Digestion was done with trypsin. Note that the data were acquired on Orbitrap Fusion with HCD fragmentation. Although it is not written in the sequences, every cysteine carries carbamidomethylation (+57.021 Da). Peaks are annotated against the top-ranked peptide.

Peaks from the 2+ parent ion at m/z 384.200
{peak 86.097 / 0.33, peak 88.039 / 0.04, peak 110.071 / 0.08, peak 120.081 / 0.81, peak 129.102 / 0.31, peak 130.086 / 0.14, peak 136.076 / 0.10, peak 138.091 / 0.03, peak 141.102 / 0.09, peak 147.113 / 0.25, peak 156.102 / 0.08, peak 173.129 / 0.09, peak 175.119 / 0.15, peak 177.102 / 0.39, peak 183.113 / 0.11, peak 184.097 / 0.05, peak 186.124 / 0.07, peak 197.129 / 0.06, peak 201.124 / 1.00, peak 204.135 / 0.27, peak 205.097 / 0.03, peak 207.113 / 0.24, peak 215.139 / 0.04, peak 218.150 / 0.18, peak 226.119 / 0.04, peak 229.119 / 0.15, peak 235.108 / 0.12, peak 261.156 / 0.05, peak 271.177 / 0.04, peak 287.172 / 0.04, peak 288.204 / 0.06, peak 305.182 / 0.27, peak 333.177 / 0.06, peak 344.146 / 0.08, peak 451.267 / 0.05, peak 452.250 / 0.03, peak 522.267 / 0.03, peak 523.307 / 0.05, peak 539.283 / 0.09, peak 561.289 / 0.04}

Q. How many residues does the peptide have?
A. It has 7 residues.

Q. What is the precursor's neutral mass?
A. 766.385 Da, i.e. (m/z − 1.00728) × 2.

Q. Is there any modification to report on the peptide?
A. No modification to report.

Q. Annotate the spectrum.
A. 147.113 [y1+], 204.135 [y2+], 305.182 [y3+], 452.250 [y4+], 539.283 [y5+], 229.119 [b2+], 129.102 [y1-H2O+], 130.086 [y1-NH3+], 186.124 [y2-H2O+], 287.172 [y3-H2O+], 88.039 [a1+], 201.124 [a2+], 207.113 [internal-SF-CO], 235.108 [internal-SF], 86.097 [imm L/I], 120.081 [imm F]

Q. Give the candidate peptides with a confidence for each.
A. DLSFTGK
Match confidence: 0.99
Also possible: nothing close

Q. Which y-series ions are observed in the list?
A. y1, y2, y3, y4 and y5.

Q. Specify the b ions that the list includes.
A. b2.

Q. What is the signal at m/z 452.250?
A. Assignment for m/z 452.250: y4+, i.e. the last 4 residues (FTGK), charge 1+.

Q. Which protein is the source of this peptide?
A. Organic solvent tolerance protein OstA (HMPREF0397_0253, D5RAL8), residues 380 to 386.